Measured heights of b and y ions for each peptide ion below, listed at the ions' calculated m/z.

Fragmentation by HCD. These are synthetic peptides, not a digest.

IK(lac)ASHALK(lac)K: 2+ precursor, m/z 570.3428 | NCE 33
- 147.113 | 5.5 y1,
- 314.207 | 19.9 b2,
- 385.245 | 12.1 b3,
- 472.277 | 4.2 b4,
- 609.336 | 2.0 b5,
- 668.409 | 10.3 y5,
- 680.373 | 8.9 b6,
- 755.441 | 23.4 y6,
- 826.478 | 100.0 y7

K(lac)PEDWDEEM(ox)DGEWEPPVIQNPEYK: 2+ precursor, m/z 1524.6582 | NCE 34
- 298.176 | 16.1 b2,
- 310.176 | 21.9 y2,
- 427.219 | 33.0 b3,
- 439.219 | 9.9 y3,
- 536.271 | 63.3 y4,
- 542.246 | 21.3 b4,
- 650.314 | 29.9 y5,
- 778.373 | 24.2 y6,
- 843.352 | 19.7 b6,
- 891.457 | 32.4 y7,
- 1087.578 | 17.7 y9,
- 1184.631 | 100.0 y10

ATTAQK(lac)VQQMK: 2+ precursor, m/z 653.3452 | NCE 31
- 147.113 | 66.1 y1,
- 173.092 | 87.1 b2,
- 274.140 | 29.5 b3,
- 278.153 | 49.1 y2,
- 345.177 | 34.1 b4,
- 406.212 | 59.8 y3,
- 417.231 | 50.4 y6^2,
- 473.235 | 15.6 b5,
- 481.260 | 23.7 y7^2,
- 516.779 | 71.8 y8^2,
- 534.270 | 68.9 y4,
- 567.303 | 21.6 y9^2,
- 633.339 | 100.0 y5,
- 673.352 | 11.4 b6,
- 772.420 | 6.8 b7,
- 833.455 | 96.7 y6,
- 961.514 | 38.4 y7,
- 1028.537 | 2.2 b9,
- 1032.551 | 90.7 y8,
- 1133.598 | 24.7 y9,
- 1159.578 | 1.2 b10,
- 1234.646 | 7.1 y10

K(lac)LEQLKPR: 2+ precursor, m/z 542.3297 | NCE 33
- 175.119 | 10.4 y1,
- 272.172 | 43.3 y2,
- 314.207 | 25.8 b2,
- 321.208 | 1.2 y5^2,
- 385.730 | 5.3 y6^2,
- 400.267 | 21.4 y3,
- 442.272 | 6.6 y7^2,
- 443.250 | 18.2 b3,
- 513.351 | 19.9 y4,
- 571.309 | 10.4 b4,
- 641.409 | 30.9 y5,
- 684.393 | 5.1 b5,
- 770.452 | 100.0 y6,
- 883.536 | 31.6 y7

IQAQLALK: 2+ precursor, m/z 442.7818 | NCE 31
- 147.113 | 27.6 y1,
- 242.150 | 41.4 b2,
- 260.197 | 15.8 y2,
- 313.187 | 19.5 b3,
- 331.234 | 16.9 y3,
- 386.240 | 3.5 y7^2,
- 441.246 | 4.8 b4,
- 444.318 | 8.4 y4,
- 554.330 | 0.7 b5,
- 572.377 | 9.6 y5,
- 625.367 | 1.3 b6,
- 643.414 | 100.0 y6,
- 771.472 | 33.3 y7

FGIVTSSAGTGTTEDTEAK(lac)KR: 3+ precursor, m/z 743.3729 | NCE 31
- 175.119 | 82.1 y1,
- 205.097 | 51.7 b2,
- 252.169 | 4.3 y3^2,
- 303.214 | 18.9 y2,
- 318.181 | 100.0 b3,
- 402.732 | 3.2 y6^2,
- 417.250 | 10.6 b4,
- 460.246 | 7.7 y7^2,
- 503.330 | 8.5 y3,
- 518.297 | 1.1 b5,
- 574.367 | 17.8 y4,
- 575.291 | 12.7 y9^2,
- 625.815 | 18.2 y10^2,
- 654.326 | 26.1 y11^2,
- 703.410 | 5.4 y5,
- 704.849 | 29.9 y12^2,
- 733.360 | 51.6 y13^2,
- 768.879 | 14.2 y14^2,
- 804.457 | 35.4 y6,
- 812.395 | 38.5 y15^2,
- 820.420 | 0.9 b9,
- 855.911 | 56.0 y16^2,
- 906.435 | 70.0 y17^2,
- 919.484 | 24.8 y7,
- 921.468 | 3.1 b10,
- 955.969 | 35.6 y18^2,
- 1041.021 | 3.0 y20^2,
- 1048.527 | 23.3 y8,
- 1149.575 | 29.0 y9,
- 1180.584 | 1.4 b13,
- 1250.622 | 7.4 y10,
- 1307.644 | 33.7 y11,
- 1408.691 | 12.6 y12,
- 1465.713 | 9.8 y13,
- 1623.782 | 2.1 y15

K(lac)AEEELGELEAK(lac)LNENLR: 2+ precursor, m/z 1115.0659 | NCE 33
- 175.119 | 27.1 y1,
- 272.160 | 41.2 b2,
- 288.203 | 11.2 y2,
- 401.203 | 45.5 b3,
- 402.246 | 17.0 y3,
- 530.246 | 15.9 b4,
- 531.289 | 13.9 y4,
- 645.331 | 41.0 y5,
- 659.288 | 15.9 b5,
- 758.416 | 39.4 y6,
- 772.372 | 8.7 b6,
- 958.436 | 6.5 b8,
- 958.532 | 40.6 y7,
- 1029.569 | 60.7 y8,
- 1158.611 | 55.3 y9,
- 1271.695 | 57.5 y10,
- 1400.738 | 22.5 y11,
- 1457.759 | 100.0 y12,
- 1570.844 | 44.7 y13,
- 1699.886 | 16.6 y14,
- 1828.929 | 12.1 y15,
- 1957.971 | 9.2 y16

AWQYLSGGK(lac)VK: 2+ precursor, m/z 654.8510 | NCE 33
- 147.113 | 16.6 y1,
- 246.181 | 12.5 y2,
- 258.124 | 65.3 b2,
- 386.182 | 37.0 b3,
- 446.297 | 5.8 y3,
- 503.319 | 11.5 y4,
- 549.246 | 11.8 b4,
- 560.340 | 39.4 y5,
- 647.372 | 100.0 y6,
- 749.362 | 2.9 b6,
- 760.456 | 71.8 y7,
- 923.520 | 91.7 y8,
- 1051.578 | 31.8 y9

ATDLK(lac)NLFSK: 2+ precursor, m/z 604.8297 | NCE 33
- 147.113 | 24.8 y1,
- 173.092 | 35.1 b2,
- 234.145 | 55.5 y2,
- 288.119 | 42.1 b3,
- 381.213 | 51.1 y3,
- 401.203 | 7.5 b4,
- 404.732 | 3.2 y6^2,
- 461.274 | 14.0 y7^2,
- 494.297 | 22.3 y4,
- 601.319 | 2.7 b5,
- 608.340 | 72.2 y5,
- 808.456 | 100.0 y6,
- 828.446 | 3.0 b7,
- 921.540 | 43.9 y7,
- 1036.567 | 89.2 y8,
- 1137.615 | 7.4 y9